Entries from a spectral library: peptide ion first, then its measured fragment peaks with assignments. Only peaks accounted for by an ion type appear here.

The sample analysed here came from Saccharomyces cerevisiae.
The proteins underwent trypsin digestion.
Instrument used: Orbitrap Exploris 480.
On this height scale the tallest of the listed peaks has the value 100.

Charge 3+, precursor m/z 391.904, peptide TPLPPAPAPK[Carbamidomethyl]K
129.102   35 y1-H2O,
130.087   24 y1-NH3,
141.102   27 internal-PA-CO,
147.113   25 y1,
169.097   27 internal-PA,
171.113   8 a2,
183.150   10 internal-PL-CO,
195.113   7 internal-PP,
199.108   14 b2,
211.145   8 internal-PL,
215.142   5 y3(2+),
266.150   51 internal-PPA,
283.176   28 internal-PK[Carbamidomethyl],
294.182   12 b3-H2O,
299.189   37 y5(2+),
312.192   18 b3,
332.230   14 y2,
381.249   6 a4,
383.235   7 y7(2+),
409.245   66 b4,
411.270   8 y3-H2O,
429.282   100 y3,
431.764   23 y8(2+),
476.288   6 internal-PLPPA,
500.316   28 y4,
506.303   7 b5,
577.337   45 b6,
597.372   58 y5,
668.401   6 y6,
765.460   13 y7
Assignment confidence: fairly confident